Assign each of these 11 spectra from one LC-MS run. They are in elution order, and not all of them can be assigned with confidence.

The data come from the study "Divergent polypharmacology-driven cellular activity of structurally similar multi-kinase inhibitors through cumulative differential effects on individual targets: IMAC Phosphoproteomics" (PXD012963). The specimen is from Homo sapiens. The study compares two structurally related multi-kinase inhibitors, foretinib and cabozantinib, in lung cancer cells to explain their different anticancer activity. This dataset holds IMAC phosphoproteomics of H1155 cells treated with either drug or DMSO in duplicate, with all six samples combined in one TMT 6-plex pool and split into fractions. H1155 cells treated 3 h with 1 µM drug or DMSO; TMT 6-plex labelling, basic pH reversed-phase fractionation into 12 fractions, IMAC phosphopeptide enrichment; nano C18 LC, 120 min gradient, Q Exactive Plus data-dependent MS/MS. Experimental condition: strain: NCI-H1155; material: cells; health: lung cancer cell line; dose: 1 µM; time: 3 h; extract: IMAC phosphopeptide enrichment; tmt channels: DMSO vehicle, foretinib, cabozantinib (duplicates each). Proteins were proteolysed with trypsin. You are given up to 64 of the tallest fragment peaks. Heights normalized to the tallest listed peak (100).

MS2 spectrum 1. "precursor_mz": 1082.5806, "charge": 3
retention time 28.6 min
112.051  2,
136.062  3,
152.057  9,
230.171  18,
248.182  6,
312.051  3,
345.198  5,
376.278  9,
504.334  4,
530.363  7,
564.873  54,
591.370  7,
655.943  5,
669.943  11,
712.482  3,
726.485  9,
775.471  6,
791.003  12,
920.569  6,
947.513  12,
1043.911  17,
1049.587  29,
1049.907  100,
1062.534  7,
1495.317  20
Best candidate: [+229.1629]-DK[+229.1629]K[+229.1629]S[+79.9663]PLIESTANMDNNQSQK[+229.1629] isolated at M+1
ID confidence: probable, 95%
Other candidates: [+229.1629]-DK[+229.1629]K[+229.1629]S[+79.9663]PLIESTAN[+0.9840]MDNNQSQK[+229.1629] [unlikely, 5%]
Formula: C123[13C]16H235N32[15N]4O47PS
Source protein: Protein phosphatase 1 regulatory subunit 12A (PPP1R12A, O14974)
Order not shown by the fragments: S4-I7, E8-M13, N15-Q17
Fragment assignments for the leading candidate:
112.051  2 (none),
136.062  3 (none),
152.057  9 (none),
230.171  18 (cleaved tag),
248.182  6 (none),
312.051  3 (none),
345.198  5 (b1),
376.278  9 (y1),
504.334  4 (y2),
530.363  7 (b3(2+)),
564.873  54 (b4-H3PO4(2+)),
591.370  7 (y3),
655.943  5 (none),
669.943  11 (b6-H3PO4(2+)),
712.482  3 (none),
726.485  9 (b7-H3PO4(2+)),
775.471  6 (b7(2+)),
791.003  12 (b8-H3PO4(2+)),
920.569  6 (b11-H3PO4(2+)),
947.513  12 (y6),
1043.911  17 (none),
1049.587  29 (p-H3PO4(3+)),
1049.907  100 (none),
1062.534  7 (y7),
1495.317  20 (none)

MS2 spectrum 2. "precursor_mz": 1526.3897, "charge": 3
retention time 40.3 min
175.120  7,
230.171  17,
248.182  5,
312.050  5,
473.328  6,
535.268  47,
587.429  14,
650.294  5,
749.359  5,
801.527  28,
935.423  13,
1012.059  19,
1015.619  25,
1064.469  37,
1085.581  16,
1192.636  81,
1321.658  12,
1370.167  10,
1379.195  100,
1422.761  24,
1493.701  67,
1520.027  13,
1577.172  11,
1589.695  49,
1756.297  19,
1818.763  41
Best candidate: [+229.1629]-K[+229.1629]VDVDEYDENK[+229.1629]FVDEEDGGDGQAGPDEGEVDSC[+58.0055]LR isolated at M+1
ID confidence: probable, 85%
Other candidates: nothing close
Source protein: Actin-related protein 2/3 complex subunit 5 (ARPC5, O15511)
Fragment assignments:
175.120  7 (y1),
230.171  17 (cleaved tag),
248.182  5 (none),
312.050  5 (none),
473.328  6 (none),
535.268  47 (none),
587.429  14 (b1),
650.294  5 (none),
749.359  5 (none),
801.527  28 (b3),
935.423  13 (none),
1012.059  19 (b11(2+)),
1015.619  25 (b5),
1064.469  37 (none),
1085.581  16 (b12(2+)),
1192.636  81 (b14(2+)),
1321.658  12 (b16(2+)),
1370.167  10 (b17-H2O(2+)),
1379.195  100 (b17(2+)),
1422.761  24 (b8),
1493.701  67 (b20(2+)),
1520.027  13 (p-H2O(3+)),
1577.172  11 (none),
1589.695  49 (none),
1756.297  19 (none),
1818.763  41 (none)

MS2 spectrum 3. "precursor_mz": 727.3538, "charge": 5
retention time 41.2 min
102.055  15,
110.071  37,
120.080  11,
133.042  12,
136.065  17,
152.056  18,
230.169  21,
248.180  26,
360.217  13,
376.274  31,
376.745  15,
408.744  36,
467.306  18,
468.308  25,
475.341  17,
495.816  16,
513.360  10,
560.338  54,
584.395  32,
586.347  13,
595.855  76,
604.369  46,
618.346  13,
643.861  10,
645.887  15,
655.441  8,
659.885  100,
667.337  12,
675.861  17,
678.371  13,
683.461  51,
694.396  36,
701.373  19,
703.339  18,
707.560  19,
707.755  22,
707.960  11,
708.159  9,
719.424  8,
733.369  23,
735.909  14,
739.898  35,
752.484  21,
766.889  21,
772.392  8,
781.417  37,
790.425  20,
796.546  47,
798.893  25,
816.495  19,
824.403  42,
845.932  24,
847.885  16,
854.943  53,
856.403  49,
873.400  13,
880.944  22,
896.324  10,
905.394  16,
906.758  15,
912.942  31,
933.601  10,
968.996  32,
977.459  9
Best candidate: [+229.1629]-LGLAVIHGEAQC[+58.0055]TELDMDDGRHS[+79.9663]PPM[+15.9949]VK[+229.1629] isolated at M+1
ID confidence: probable, 90%
Other candidates: nothing close
Source protein: Phosphoribosyl pyrophosphate synthase-associated protein 1 (PRPSAP1, Q14558)
Fragment assignments:
102.055  15 (immonium E),
110.071  37 (immonium H),
120.080  11 (none),
133.042  12 (none),
136.065  17 (none),
152.056  18 (none),
230.169  21 (cleaved tag),
248.180  26 (none),
360.217  13 (y4(2+)),
376.274  31 (y1),
376.745  15 (y5-CH4SO(2+)),
408.744  36 (y5(2+)),
467.306  18 (b7(2+)),
468.308  25 (none),
475.341  17 (y2),
495.816  16 (b8(2+)),
513.360  10 (b3),
560.338  54 (b9(2+)),
584.395  32 (b4),
586.347  13 (none),
595.855  76 (b10(2+)),
604.369  46 (y3-H2O),
618.346  13 (y9-H3PO4(2+)),
643.861  10 (none),
645.887  15 (none),
655.441  8 (none),
659.885  100 (b11(2+)),
667.337  12 (y9(2+)),
675.861  17 (y10-H3PO4(2+)),
678.371  13 (none),
683.461  51 (b5),
694.396  36 (none),
701.373  19 (none),
703.339  18 (none),
707.560  19 (p-H3PO4(5+)),
707.755  22 (p-H3PO4(5+)+i),
707.960  11 (p-H3PO4(5+)+2i),
708.159  9 (p-H3PO4(5+)+3i),
719.424  8 (y4),
733.369  23 (y11-H3PO4(2+)),
735.909  14 (none),
739.898  35 (none),
752.484  21 (y5-CH4SO),
766.889  21 (none),
772.392  8 (none),
781.417  37 (none),
790.425  20 (none),
796.546  47 (b6),
798.893  25 (y12-H3PO4(2+)),
816.495  19 (none),
824.403  42 (none),
845.932  24 (none),
847.885  16 (y12(2+)),
854.943  53 (none),
856.403  49 (y13-H3PO4(2+)),
873.400  13 (none),
880.944  22 (none),
896.324  10 (none),
905.394  16 (y13(2+)),
906.758  15 (none),
912.942  31 (y14-H3PO4(2+)),
933.601  10 (b7),
968.996  32 (none),
977.459  9 (y15-H3PO4(2+))

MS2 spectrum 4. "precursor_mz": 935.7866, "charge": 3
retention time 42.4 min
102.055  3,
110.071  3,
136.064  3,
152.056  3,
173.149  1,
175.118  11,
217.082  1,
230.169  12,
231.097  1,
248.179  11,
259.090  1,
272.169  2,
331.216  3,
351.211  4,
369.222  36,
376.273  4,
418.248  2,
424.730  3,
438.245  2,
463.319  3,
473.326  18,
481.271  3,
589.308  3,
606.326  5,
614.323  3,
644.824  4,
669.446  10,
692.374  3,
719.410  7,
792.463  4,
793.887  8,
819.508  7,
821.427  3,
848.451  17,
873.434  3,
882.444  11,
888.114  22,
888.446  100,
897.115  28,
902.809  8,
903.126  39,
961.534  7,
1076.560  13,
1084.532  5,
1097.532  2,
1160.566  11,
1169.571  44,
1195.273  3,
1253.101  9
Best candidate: [+229.1629]-TSSTLEIDTEELTSTSSRTS[+79.9663]PPR isolated at M+1
ID confidence: probable, 95%
Other candidates: nothing close
Formula: C109[13C]4H192N30[15N]O49P
Source protein: E3 ubiquitin-protein ligase HECW2 (HECW2, Q9P2P5)
Order not shown by the fragments: S3-T4, T9-R18, T19-S20
Fragment assignments:
102.055  3 (immonium E),
110.071  3 (none),
136.064  3 (none),
152.056  3 (none),
173.149  1 (none),
175.118  11 (y1),
217.082  1 (none),
230.169  12 (cleaved tag),
231.097  1 (none),
248.179  11 (none),
259.090  1 (none),
272.169  2 (y2),
331.216  3 (b1),
351.211  4 (y3-H2O),
369.222  36 (y3),
376.273  4 (none),
418.248  2 (b2),
424.730  3 (none),
438.245  2 (y4-H3PO4),
463.319  3 (none),
473.326  18 (none),
481.271  3 (none),
589.308  3 (none),
606.326  5 (b4),
614.323  3 (none),
644.824  4 (none),
669.446  10 (none),
692.374  3 (none),
719.410  7 (b5),
792.463  4 (none),
793.887  8 (none),
819.508  7 (none),
821.427  3 (none),
848.451  17 (b6),
873.434  3 (none),
882.444  11 (none),
888.114  22 (none),
888.446  100 (none),
897.115  28 (none),
902.809  8 (none),
903.126  39 (none),
961.534  7 (b7),
1076.560  13 (b8),
1084.532  5 (b18(2+)),
1097.532  2 (none),
1160.566  11 (none),
1169.571  44 (b20-H3PO4(2+)),
1195.273  3 (none),
1253.101  9 (none)

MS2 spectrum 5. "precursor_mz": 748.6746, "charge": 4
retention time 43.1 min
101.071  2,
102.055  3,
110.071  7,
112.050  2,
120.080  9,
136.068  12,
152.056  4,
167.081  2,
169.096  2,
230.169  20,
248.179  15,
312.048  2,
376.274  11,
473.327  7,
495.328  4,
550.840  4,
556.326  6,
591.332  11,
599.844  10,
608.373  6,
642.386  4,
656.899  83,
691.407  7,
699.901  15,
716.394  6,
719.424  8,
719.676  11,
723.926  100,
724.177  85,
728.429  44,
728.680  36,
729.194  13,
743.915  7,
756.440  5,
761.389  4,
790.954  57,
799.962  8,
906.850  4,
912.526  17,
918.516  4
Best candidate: [+229.1629]-FVDK[+229.1629]YSISLS[+79.9663]PPEQQK[+229.1629]K[+229.1629] isolated at M+1
ID confidence: confident, 99%
Other candidates: nothing close
Formula: C123[13C]16H225N26[15N]4O39P
Source protein: Arf-GAP with coiled-coil, ANK repeat and PH domain-containing protein 2 (ACAP2, Q15057)
Order not shown by the fragments: F1-D3, K4-Y5, I7-S8, P12-E13, Q14-K16
Fragment assignments:
101.071  2 (immonium Q),
102.055  3 (immonium E),
110.071  7 (none),
112.050  2 (none),
120.080  9 (immonium F),
136.068  12 (none),
152.056  4 (none),
167.081  2 (none),
169.096  2 (none),
230.169  20 (cleaved tag),
248.179  15 (none),
312.048  2 (none),
376.274  11 (y1),
473.327  7 (none),
495.328  4 (y4(2+)),
550.840  4 (y5-H2O(2+)),
556.326  6 (b5(2+)),
591.332  11 (b3),
599.844  10 (b6(2+)),
608.373  6 (y6(2+)),
642.386  4 (none),
656.899  83 (y7(2+)),
691.407  7 (y8-H3PO4(2+)),
699.901  15 (b8(2+)),
716.394  6 (none),
719.424  8 (none),
719.676  11 (none),
723.926  100 (p-H3PO4(4+)),
724.177  85 (p-H3PO4(4+)+i),
728.429  44 (none),
728.680  36 (none),
729.194  13 (none),
743.915  7 (p-H2O(4+)),
756.440  5 (b9(2+)),
761.389  4 (none),
790.954  57 (b10-H3PO4(2+)),
799.962  8 (none),
906.850  4 (none),
912.526  17 (none),
918.516  4 (none)

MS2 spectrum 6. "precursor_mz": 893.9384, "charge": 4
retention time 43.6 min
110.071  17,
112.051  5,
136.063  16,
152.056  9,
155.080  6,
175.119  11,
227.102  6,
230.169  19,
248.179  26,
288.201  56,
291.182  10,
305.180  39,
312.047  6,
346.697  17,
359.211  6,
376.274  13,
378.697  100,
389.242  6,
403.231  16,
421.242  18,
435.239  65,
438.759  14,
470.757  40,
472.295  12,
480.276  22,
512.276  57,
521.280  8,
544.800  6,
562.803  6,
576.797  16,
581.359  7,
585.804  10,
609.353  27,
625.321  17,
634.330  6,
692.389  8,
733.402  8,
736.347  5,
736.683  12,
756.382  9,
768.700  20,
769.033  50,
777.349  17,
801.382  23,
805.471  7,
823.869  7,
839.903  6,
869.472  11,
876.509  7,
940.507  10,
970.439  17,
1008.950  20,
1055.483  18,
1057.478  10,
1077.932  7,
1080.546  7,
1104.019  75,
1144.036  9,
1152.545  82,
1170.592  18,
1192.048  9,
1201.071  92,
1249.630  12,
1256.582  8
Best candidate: [+229.1629]-ELHM[+15.9949]LATEPPPGITC[+58.0055]WQDK[+229.1629]DQMDDLR isolated at M+1
ID confidence: probable, 90%
Other candidates: nothing close
Source protein: Ubiquitin-conjugating enzyme E2 T (UBE2T, Q9NPD8)
Fragment assignments:
110.071  17 (immonium H),
112.051  5 (none),
136.063  16 (none),
152.056  9 (none),
155.080  6 (PG internal),
175.119  11 (y1),
227.102  6 (EP internal),
230.169  19 (cleaved tag),
248.179  26 (none),
288.201  56 (y2),
291.182  10 (none),
305.180  39 (b3(2+)),
312.047  6 (none),
346.697  17 (none),
359.211  6 (b1),
376.274  13 (none),
378.697  100 (b4(2+)),
389.242  6 (none),
403.231  16 (y3),
421.242  18 (none),
435.239  65 (b5(2+)),
438.759  14 (none),
470.757  40 (b6(2+)),
472.295  12 (b2),
480.276  22 (none),
512.276  57 (b7-H2O(2+)),
521.280  8 (b7(2+)),
544.800  6 (none),
562.803  6 (none),
576.797  16 (b8-H2O(2+)),
581.359  7 (a3),
585.804  10 (b8(2+)),
609.353  27 (b3),
625.321  17 (y8(2+)),
634.330  6 (b9(2+)),
692.389  8 (b4-CH4SO),
733.402  8 (none),
736.347  5 (none),
736.683  12 (y16(3+)),
756.382  9 (b4),
768.700  20 (none),
769.033  50 (y17(3+)),
777.349  17 (y6),
801.382  23 (y18(3+)),
805.471  7 (b5-CH4SO),
823.869  7 (none),
839.903  6 (y11(2+)),
869.472  11 (b5),
876.509  7 (b6-CH4SO),
940.507  10 (b6),
970.439  17 (none),
1008.950  20 (none),
1055.483  18 (none),
1057.478  10 (none),
1077.932  7 (none),
1080.546  7 (none),
1104.019  75 (none),
1144.036  9 (y17-H2O(2+)),
1152.545  82 (none),
1170.592  18 (b8),
1192.048  9 (none),
1201.071  92 (none),
1249.630  12 (y8),
1256.582  8 (none)

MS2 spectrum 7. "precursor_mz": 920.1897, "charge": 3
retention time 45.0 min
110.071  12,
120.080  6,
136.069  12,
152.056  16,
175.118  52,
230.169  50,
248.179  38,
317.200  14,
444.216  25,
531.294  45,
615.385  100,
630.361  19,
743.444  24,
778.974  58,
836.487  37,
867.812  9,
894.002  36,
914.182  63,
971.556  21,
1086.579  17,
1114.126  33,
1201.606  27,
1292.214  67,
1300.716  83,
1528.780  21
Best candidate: [+229.1629]-SVDVILDDDLVDK[+229.1629]AK[+229.1629]PGDR isolated at M+1
ID confidence: confident, 99%
Other candidates: nothing close
Formula: C112[13C]12H208N27[15N]3O39
Source protein: DNA replication licensing factor MCM3 (MCM3, P25205)
Order not shown by the fragments: V2-D3, L6-D7, L10-D12, K13-K15, P16-D18
Fragment assignments:
110.071  12 (none),
120.080  6 (none),
136.069  12 (none),
152.056  16 (none),
175.118  52 (y1),
230.169  50 (cleaved tag),
248.179  38 (none),
317.200  14 (b1),
444.216  25 (y4),
531.294  45 (b3),
615.385  100 (y7(2+)),
630.361  19 (b4),
743.444  24 (b5),
778.974  58 (y10(2+)),
836.487  37 (y11(2+)),
867.812  9 (none),
894.002  36 (y12(2+)),
914.182  63 (p-NH3(3+)),
971.556  21 (b7),
1086.579  17 (b8),
1114.126  33 (y16(2+)),
1201.606  27 (b9),
1292.214  67 (b18(2+)),
1300.716  83 (none),
1528.780  21 (b12)

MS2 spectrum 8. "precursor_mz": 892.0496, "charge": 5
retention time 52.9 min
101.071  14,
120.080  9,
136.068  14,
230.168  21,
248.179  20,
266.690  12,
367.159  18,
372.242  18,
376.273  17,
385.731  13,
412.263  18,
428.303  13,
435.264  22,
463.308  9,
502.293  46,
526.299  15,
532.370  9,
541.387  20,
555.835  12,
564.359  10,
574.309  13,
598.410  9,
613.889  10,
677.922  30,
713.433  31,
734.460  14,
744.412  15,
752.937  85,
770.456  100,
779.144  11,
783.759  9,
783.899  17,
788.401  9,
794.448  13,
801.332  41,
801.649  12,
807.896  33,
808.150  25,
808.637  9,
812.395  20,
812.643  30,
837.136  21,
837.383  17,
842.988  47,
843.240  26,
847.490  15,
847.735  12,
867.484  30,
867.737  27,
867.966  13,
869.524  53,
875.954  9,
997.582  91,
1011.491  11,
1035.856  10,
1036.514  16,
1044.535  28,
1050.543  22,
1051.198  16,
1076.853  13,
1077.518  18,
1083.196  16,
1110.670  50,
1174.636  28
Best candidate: [+229.1629]-VVLGDGVQLPPGDYSTT[+79.9663]PGGTLFSTT[+79.9663]PGGTRIIYDRK[+229.1629] isolated at M+2
ID confidence: unlikely, 30%
Other candidates: [+229.1629]-VVLGDGVQLPPGDYS[+79.9663]TTPGGTLFSTT[+79.9663]PGGTRIIYDRK[+229.1629] isolated at M+2 [unlikely, 15%]; [+229.1629]-VVLGDGVQLPPGDY[+79.9663]STTPGGTLFSTT[+79.9663]PGGTRIIYDRK[+229.1629] isolated at M+2 [unlikely, 5%]; [+229.1629]-VVLGDGVQLPPGDYSTT[+79.9663]PGGTLFS[+79.9663]TTPGGTRIIYDRK[+229.1629] isolated at M+2 [unlikely, 5%]
Fragment assignments for the leading candidate:
101.071  14 (immonium Q),
120.080  9 (immonium F),
136.068  14 (none),
230.168  21 (cleaved tag),
248.179  20 (none),
266.690  12 (y2(2+)),
367.159  18 (PPGD internal),
372.242  18 (none),
376.273  17 (y1),
385.731  13 (none),
412.263  18 (none),
428.303  13 (b2),
435.264  22 (none),
463.308  9 (none),
502.293  46 (y11(3+)),
526.299  15 (none),
532.370  9 (y2),
541.387  20 (b3),
555.835  12 (none),
564.359  10 (none),
574.309  13 (none),
598.410  9 (b4),
613.889  10 (none),
677.922  30 (none),
713.433  31 (b5),
734.460  14 (none),
744.412  15 (none),
752.937  85 (y11(2+)),
770.456  100 (b6),
779.144  11 (none),
783.759  9 (none),
783.899  17 (none),
788.401  9 (none),
794.448  13 (y12-H3PO4(2+)),
801.332  41 (none),
801.649  12 (none),
807.896  33 (none),
808.150  25 (none),
808.637  9 (none),
812.395  20 (none),
812.643  30 (none),
837.136  21 (none),
837.383  17 (none),
842.988  47 (none),
843.240  26 (none),
847.490  15 (none),
847.735  12 (none),
867.484  30 (none),
867.737  27 (none),
867.966  13 (none),
869.524  53 (b7),
875.954  9 (none),
997.582  91 (b8),
1011.491  11 (none),
1035.856  10 (none),
1036.514  16 (none),
1044.535  28 (none),
1050.543  22 (none),
1051.198  16 (none),
1076.853  13 (none),
1077.518  18 (none),
1083.196  16 (none),
1110.670  50 (b9),
1174.636  28 (y20-H3PO4(2+))

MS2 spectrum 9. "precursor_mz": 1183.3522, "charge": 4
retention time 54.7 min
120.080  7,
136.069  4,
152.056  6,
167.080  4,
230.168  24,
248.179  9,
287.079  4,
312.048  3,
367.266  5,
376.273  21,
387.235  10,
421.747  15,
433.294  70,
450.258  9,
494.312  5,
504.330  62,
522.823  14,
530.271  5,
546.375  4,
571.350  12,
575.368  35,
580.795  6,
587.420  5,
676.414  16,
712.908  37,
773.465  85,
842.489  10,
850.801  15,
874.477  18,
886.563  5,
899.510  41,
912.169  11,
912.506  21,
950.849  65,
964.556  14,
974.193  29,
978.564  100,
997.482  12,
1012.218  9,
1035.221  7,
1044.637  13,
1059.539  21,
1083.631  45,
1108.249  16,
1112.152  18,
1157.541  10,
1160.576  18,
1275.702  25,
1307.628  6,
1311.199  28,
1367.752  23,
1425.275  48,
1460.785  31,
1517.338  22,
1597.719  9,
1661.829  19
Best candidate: [+229.1629]-K[+229.1629]EGITGPPADSSK[+229.1629]PIGPDDAIDALSSDFTC[+58.0055]GS[+79.9663]PTAAGK[+229.1629] isolated at M+2
ID confidence: probable, 90%
Other candidates: nothing close
Source protein: Calpastatin (CAST, P20810)
Fragment assignments:
120.080  7 (immonium F),
136.069  4 (none),
152.056  6 (none),
167.080  4 (none),
230.168  24 (cleaved tag),
248.179  9 (none),
287.079  4 (none),
312.048  3 (none),
367.266  5 (none),
376.273  21 (y1),
387.235  10 (y6(2+)),
421.747  15 (y7-H3PO4(2+)),
433.294  70 (y2),
450.258  9 (y8-H3PO4(2+)),
494.312  5 (b5(2+)),
504.330  62 (y3),
522.823  14 (b6(2+)),
530.271  5 (none),
546.375  4 (none),
571.350  12 (b7(2+)),
575.368  35 (y4),
580.795  6 (none),
587.420  5 (b1),
676.414  16 (y5),
712.908  37 (b10(2+)),
773.465  85 (y6),
842.489  10 (y7-H3PO4),
850.801  15 (b19(3+)),
874.477  18 (b20(3+)),
886.563  5 (b4),
899.510  41 (y8-H3PO4),
912.169  11 (b21(3+)),
912.506  21 (b21(3+)+i),
950.849  65 (none),
964.556  14 (none),
974.193  29 (b23(3+)),
978.564  100 (b13(2+)),
997.482  12 (y8),
1012.218  9 (none),
1035.221  7 (none),
1044.637  13 (b6),
1059.539  21 (none),
1083.631  45 (b15(2+)),
1108.249  16 (b27(3+)),
1112.152  18 (b16(2+)),
1157.541  10 (none),
1160.576  18 (none),
1275.702  25 (b19(2+)),
1307.628  6 (none),
1311.199  28 (none),
1367.752  23 (b21(2+)),
1425.275  48 (b22(2+)),
1460.785  31 (b23(2+)),
1517.338  22 (b24(2+)),
1597.719  9 (y14-H3PO4),
1661.829  19 (none)

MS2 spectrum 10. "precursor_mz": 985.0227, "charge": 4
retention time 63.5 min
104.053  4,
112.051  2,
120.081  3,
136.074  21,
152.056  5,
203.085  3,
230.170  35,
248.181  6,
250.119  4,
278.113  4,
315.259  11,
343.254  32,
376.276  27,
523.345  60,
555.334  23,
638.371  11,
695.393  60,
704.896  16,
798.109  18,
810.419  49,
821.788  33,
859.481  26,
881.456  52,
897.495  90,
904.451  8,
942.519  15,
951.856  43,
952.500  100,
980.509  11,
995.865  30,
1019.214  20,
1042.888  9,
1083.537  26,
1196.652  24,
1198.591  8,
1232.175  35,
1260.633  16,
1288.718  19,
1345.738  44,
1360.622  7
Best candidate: [+229.1629]-LPDGYEFK[+229.1629]FPNRLNLEAINYMAADGDFK[+229.1629] isolated at M+1
ID confidence: confident, 98%
Other candidates: nothing close
Formula: C173[13C]12H278N39[15N]3O50S
Source protein: Galectin-1 (LGALS1, P09382)
Order not shown by the fragments: P2-D3, G4-K8, F9-E16
Fragment assignments:
104.053  4 (immonium M),
112.051  2 (none),
120.081  3 (immonium F),
136.074  21 (immonium Y),
152.056  5 (none),
203.085  3 (MA internal),
230.170  35 (cleaved tag),
248.181  6 (none),
250.119  4 (NY-CO internal),
278.113  4 (NY internal),
315.259  11 (a1),
343.254  32 (b1),
376.276  27 (y1),
523.345  60 (y2),
555.334  23 (b3),
638.371  11 (y3),
695.393  60 (y4),
704.896  16 (b8(2+)),
798.109  18 (b16(3+)),
810.419  49 (y5),
821.788  33 (b17(3+)),
859.481  26 (b18(3+)),
881.456  52 (y6),
897.495  90 (b19(3+)),
904.451  8 (none),
942.519  15 (none),
951.856  43 (b20(3+)),
952.500  100 (y7),
980.509  11 (p-NH3(4+)),
995.865  30 (none),
1019.214  20 (b22(3+)),
1042.888  9 (b23(3+)),
1083.537  26 (y8),
1196.652  24 (b16(2+)),
1198.591  8 (none),
1232.175  35 (b17(2+)),
1260.633  16 (none),
1288.718  19 (b18(2+)),
1345.738  44 (b19(2+)),
1360.622  7 (none)

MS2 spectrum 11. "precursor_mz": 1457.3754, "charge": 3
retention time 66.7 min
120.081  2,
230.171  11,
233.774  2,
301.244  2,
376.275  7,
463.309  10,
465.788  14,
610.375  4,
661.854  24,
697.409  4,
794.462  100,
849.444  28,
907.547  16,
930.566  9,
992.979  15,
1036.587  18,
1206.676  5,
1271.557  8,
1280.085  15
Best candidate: [+229.1629]-VEK[+229.1629]DYNDLFDGDDMSNAGDFLNDNAVEIPSFSK[+229.1629] isolated at M+1
ID confidence: possible, 50%
Other candidates: [+229.1629]-VEK[+229.1629]DYNDLFDGDDMSNAGDFLNDN[+0.9840]AVEIPSFSK[+229.1629] [unlikely, 20%]; [+229.1629]-VEK[+229.1629]DYNDLFDGDDMSN[+0.9840]AGDFLNDNAVEIPSFSK[+229.1629] [unlikely, 10%]; [+229.1629]-VEK[+229.1629]DYNDLFDGDDMSNAGDFLN[+0.9840]DNAVEIPSFSK[+229.1629] [unlikely, 10%]
Source protein: WD repeat and HMG-box DNA-binding protein 1 (WDHD1, O75717)
Fragment assignments for the leading candidate:
120.081  2 (immonium F),
230.171  11 (cleaved tag),
233.774  2 (none),
301.244  2 (a1),
376.275  7 (y1),
463.309  10 (y2),
465.788  14 (b4(2+)),
610.375  4 (y3),
661.854  24 (b7(2+)),
697.409  4 (y4),
794.462  100 (y5),
849.444  28 (b10(2+)),
907.547  16 (y6),
930.566  9 (b4),
992.979  15 (b13(2+)),
1036.587  18 (y7),
1206.676  5 (none),
1271.557  8 (none),
1280.085  15 (none)